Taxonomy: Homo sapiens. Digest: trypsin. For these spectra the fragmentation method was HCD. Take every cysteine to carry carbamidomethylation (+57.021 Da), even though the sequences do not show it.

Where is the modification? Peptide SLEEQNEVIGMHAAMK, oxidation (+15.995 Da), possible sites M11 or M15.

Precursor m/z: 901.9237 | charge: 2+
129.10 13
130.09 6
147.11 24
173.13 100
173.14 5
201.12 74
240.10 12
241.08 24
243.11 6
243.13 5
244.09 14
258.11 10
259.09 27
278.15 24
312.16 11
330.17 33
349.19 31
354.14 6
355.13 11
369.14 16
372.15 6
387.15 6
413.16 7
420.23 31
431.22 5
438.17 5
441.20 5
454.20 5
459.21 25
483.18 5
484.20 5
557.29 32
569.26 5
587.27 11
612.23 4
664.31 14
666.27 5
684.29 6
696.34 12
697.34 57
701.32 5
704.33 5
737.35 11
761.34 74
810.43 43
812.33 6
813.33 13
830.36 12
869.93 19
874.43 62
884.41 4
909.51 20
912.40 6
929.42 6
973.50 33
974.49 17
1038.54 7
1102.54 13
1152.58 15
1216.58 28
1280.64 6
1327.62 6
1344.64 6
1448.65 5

The evidence from y3 at 349.19, y4 at 420.23 and y5 at 557.29 fits M11 and not M15. Answer: M11 (SLEEQNEVIGM(+15.99)HAAMK).

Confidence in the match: 99%
Labelled peaks:
m/z 147.11: y1 +K
m/z 278.15: y2 +M
m/z 349.19: y3 +A
m/z 420.23: y4 +A
m/z 557.29: y5 +H
m/z 704.33: y6 +M(+15.99)
m/z 761.34: y7 +G
m/z 874.43: y8 +I
m/z 973.50: y9 +V
m/z 1102.54: y10 +E
m/z 1216.58: y11 +N
m/z 1344.64: y12 +Q
m/z 737.35: y13++ +E
m/z 201.12: b2 +SL
m/z 330.17: b3 +E
m/z 459.21: b4 +E
m/z 587.27: b5 +Q
m/z 701.32: b6 +N
m/z 830.36: b7 +E
m/z 929.42: b8 +V
m/z 129.10: y1-H2O
m/z 130.09: y1-NH3
m/z 697.34: y7-CH4SO
m/z 810.43: y8-CH4SO
m/z 1038.54: y10-CH4SO
m/z 1152.58: y11-CH4SO
m/z 1280.64: y12-CH4SO
m/z 1327.62: y12-NH3
m/z 664.31: y12-NH3++
m/z 312.16: b3-H2O
m/z 441.20: b4-H2O
m/z 569.26: b5-H2O
m/z 684.29: b6-NH3
m/z 812.33: b7-H2O
m/z 813.33: b7-NH3
m/z 912.40: b8-NH3
m/z 173.13: a2
m/z 431.22: a4
m/z 869.93: parent-CH4SO++
m/z 240.10: internal-EQ-H2O
m/z 241.08: internal-EE-H2O
m/z 243.11: internal-QN
m/z 243.13: internal-LE
m/z 244.09: internal-NE
m/z 258.11: internal-EQ
m/z 259.09: internal-EE
m/z 354.14: internal-EQN-H2O
m/z 369.14: internal-EEQ-H2O
m/z 372.15: internal-EQN
m/z 387.15: internal-EEQ
m/z 413.16: internal-GM(+15.99)HA